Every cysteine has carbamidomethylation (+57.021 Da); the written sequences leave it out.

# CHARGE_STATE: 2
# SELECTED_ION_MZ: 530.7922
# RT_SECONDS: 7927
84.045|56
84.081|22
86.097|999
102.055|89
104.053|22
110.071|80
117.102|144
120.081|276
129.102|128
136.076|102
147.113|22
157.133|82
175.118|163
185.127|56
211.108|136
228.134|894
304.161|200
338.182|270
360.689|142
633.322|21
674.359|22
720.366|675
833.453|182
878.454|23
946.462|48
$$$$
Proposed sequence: VQLPGIDYR (prob. 45%); VQLPGLDYR (prob. 45%)
Precursor neutral mass: 1059.570 Da
What each peak is (first sequence):
  175.118 y1
  338.182 y2
  720.366 y6
  360.689 y6++
  833.453 y7
  228.134 b2
  211.108 b2-NH3
  84.045 imm(Q-NH3)
  86.097 imm(L/I)
  136.076 imm(Y)

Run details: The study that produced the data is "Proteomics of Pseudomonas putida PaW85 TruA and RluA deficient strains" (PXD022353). Sample organism: Pseudomonas putida KT2440. Sample details: strain: PaW85 (KT2440 isogenic); material: whole cells; genotype: wild type; medium: M9 glucose + casamino acids; time: mid-log phase. Digestion enzyme: trypsin. The measurements were made on LTQ Orbitrap XL.